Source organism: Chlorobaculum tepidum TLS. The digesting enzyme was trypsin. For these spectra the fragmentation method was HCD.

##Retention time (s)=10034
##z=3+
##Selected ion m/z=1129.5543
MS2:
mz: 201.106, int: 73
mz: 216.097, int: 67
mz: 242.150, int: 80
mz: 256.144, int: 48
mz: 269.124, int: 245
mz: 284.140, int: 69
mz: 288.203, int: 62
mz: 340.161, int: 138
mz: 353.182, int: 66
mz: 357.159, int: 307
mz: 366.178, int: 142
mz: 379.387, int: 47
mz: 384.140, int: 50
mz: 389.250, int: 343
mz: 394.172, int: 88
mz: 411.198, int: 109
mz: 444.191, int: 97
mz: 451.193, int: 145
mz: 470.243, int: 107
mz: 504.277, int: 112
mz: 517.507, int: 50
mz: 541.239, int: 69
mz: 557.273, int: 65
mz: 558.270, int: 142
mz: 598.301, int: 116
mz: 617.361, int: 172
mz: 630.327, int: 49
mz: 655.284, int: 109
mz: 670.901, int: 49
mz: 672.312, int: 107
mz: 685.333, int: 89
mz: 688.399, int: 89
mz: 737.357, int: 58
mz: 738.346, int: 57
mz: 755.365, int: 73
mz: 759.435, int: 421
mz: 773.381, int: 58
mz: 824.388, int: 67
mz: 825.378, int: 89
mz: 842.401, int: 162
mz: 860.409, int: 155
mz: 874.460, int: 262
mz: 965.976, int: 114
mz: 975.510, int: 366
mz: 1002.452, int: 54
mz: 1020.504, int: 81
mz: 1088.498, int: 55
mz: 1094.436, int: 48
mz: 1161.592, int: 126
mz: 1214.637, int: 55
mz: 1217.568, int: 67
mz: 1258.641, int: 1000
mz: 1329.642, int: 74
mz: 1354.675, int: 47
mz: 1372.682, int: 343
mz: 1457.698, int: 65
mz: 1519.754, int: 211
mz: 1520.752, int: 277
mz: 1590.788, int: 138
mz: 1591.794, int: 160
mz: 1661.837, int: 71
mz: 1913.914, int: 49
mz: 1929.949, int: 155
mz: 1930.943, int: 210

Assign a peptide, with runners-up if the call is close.
TGLSQSQASPMQIQPGNAAFNPWTDAALDTIR
Conf.: very strong

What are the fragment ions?
288.203 y2
389.250 y3
504.277 y4
617.361 y5
688.399 y6
759.435 y7
874.460 y8
975.510 y9
1161.592 y10
1258.641 y11
1372.682 y12
1519.754 y13
1590.788 y14
1661.837 y15
1929.949 y18
773.381 b8
860.409 b9
1088.498 b11
1329.642 b13
1457.698 b14
1354.675 y12-H2O
1020.504 y19-H2O²⁺
755.365 b8-H2O
842.401 b9-H2O
216.097 internal SQ
242.150 internal QI
256.144 internal PW-CO
269.124 internal PGN
284.140 internal PW
340.161 internal PGNA
357.159 internal PMQ
411.198 internal PGNAA
444.191 internal SPMQ
470.243 internal PMQI
558.270 internal PGNAAF
598.301 internal PMQIQ
1520.752 y13+i
1591.794 y14+i
1930.943 y18+i

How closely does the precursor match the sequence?
The m/z calculates to 1129.5526, so the error is +1.5 ppm.

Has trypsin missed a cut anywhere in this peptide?
None were missed.

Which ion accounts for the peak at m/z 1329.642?
The peak at m/z 1329.642 comes from b13, that is, the first 13 residues (TGLSQSQASPMQI), charge 1+.